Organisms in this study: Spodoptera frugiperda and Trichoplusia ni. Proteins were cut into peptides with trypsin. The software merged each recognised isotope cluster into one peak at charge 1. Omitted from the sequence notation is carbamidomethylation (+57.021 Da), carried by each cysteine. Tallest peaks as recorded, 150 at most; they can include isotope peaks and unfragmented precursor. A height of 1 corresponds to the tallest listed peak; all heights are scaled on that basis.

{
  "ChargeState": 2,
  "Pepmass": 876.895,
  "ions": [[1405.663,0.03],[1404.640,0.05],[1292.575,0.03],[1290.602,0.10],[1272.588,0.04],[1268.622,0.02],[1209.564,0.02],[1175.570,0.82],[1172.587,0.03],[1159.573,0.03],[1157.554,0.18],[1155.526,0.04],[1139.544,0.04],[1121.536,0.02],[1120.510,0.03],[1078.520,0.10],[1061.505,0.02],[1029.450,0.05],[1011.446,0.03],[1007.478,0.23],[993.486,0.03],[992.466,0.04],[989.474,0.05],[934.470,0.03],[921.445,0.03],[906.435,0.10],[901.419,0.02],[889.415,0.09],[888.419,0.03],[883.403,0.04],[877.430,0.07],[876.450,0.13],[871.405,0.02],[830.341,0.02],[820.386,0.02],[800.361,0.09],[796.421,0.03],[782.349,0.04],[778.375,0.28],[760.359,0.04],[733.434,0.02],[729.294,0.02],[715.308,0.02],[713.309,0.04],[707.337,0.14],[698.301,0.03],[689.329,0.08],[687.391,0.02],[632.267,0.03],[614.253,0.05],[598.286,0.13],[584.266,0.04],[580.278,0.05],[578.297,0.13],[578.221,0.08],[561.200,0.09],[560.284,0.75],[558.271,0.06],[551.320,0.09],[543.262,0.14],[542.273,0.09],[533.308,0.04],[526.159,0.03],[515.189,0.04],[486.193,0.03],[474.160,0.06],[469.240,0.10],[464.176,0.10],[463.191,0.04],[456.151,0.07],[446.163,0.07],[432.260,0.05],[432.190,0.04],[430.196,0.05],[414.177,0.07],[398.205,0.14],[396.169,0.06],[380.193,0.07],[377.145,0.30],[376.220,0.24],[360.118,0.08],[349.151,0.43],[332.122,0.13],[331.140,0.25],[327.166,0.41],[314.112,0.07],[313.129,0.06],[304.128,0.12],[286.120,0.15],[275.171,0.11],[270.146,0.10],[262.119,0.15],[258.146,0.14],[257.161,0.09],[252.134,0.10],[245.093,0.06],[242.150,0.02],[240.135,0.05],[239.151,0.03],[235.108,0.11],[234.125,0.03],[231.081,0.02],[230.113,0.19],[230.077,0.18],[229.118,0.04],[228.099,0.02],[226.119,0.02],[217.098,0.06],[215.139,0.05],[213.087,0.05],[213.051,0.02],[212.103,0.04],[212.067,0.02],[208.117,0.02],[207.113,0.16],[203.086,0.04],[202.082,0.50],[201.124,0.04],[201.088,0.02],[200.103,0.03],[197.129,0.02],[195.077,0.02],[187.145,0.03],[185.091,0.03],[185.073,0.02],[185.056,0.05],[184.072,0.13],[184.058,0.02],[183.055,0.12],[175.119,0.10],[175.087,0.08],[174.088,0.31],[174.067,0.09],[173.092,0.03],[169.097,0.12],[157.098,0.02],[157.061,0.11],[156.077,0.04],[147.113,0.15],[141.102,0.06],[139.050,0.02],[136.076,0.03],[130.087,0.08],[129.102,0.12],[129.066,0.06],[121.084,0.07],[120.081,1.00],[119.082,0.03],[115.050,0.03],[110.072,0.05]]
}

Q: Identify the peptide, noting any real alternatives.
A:
1) NSFNDPATQAEW(ox)TQK (probable)

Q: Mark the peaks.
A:
| m/z | ion |
|---|---|
| 120.081 | imm. F |
| 121.084 | imm. F isotope |
| 129.102 | y1-H2O |
| 130.087 | y1-NH3 |
| 141.102 | internal-PA-CO |
| 147.113 | y1 |
| 169.097 | internal-PA |
| 173.092 | internal-AT |
| 174.088 | a2 |
| 184.072 | b2-H2O |
| 185.056 | b2-NH3 |
| 185.091 | internal-DP-CO |
| 200.103 | internal-QA |
| 201.088 | internal-AE |
| 202.082 | b2 |
| 203.086 | b2 isotope |
| 207.113 | internal-SF-CO |
| 208.117 | internal-SF-CO isotope |
| 212.103 | internal-TQ-H2O |
| 213.087 | internal-DP |
| 217.098 | internal-SF-H2O |
| 230.077 | internal-ND |
| 230.113 | internal-TQ |
| 231.081 | internal-ND isotope |
| 234.125 | internal-FN-CO |
| 235.108 | internal-SF |
| 252.134 | internal-PAT-H2O |
| 257.161 | y2-H2O |
| 258.146 | y2-NH3 |
| 262.119 | internal-FN |
| 270.146 | internal-PAT |
| 275.171 | y2 |
| 286.120 | internal-W(ox)T-H2O |
| 304.128 | internal-W(ox)T |
| 331.140 | b3-H2O |
| 332.122 | b3-NH3 |
| 349.151 | b3 |
| 376.220 | y3 |
| 377.145 | internal-FND |
| 398.205 | internal-PATQ |
| 414.177 | internal-W(ox)TQ-H2O |
| 430.196 | internal-TQAE |
| 432.190 | internal-W(ox)TQ |
| 446.163 | b4-NH3 |
| 463.191 | b4 |
| 464.176 | internal-SFND |
| 469.240 | internal-PATQA |
| 560.284 | y4-H2O |
| 561.200 | b5-NH3 |
| 578.221 | b5 |
| 578.297 | y4 |
| 598.286 | internal-PATQAE |
| 689.329 | y5-H2O |
| 707.337 | y5 |
| 760.359 | y6-H2O |
| 778.375 | y6 |
| 888.419 | y7-H2O |
| 906.435 | y7 |
| 989.474 | y8-H2O |
| 1007.478 | y8 |
| 1078.520 | y9 |
| 1157.554 | y10-H2O |
| 1175.570 | y10 |
| 1272.588 | y11-H2O |
| 1290.602 | y11 |
| 1404.640 | y12 |